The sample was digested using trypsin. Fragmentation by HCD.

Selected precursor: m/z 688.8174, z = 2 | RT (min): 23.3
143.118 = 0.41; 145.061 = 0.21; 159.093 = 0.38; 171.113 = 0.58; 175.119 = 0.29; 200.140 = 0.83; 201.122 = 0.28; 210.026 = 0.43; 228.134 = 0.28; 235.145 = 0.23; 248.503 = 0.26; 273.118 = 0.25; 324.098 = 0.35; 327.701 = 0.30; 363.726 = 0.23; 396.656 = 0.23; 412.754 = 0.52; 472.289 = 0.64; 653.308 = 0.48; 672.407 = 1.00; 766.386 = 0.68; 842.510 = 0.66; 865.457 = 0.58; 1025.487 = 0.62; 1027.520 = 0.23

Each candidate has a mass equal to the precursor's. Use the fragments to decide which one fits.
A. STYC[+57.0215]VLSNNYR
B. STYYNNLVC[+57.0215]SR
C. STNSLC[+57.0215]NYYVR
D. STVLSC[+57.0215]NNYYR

The answer is A.

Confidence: secure, 99%
Annotation: 175.119 is y1 | 653.308 is y5 | 766.386 is y6 | 865.457 is y7 | 1025.487 is y8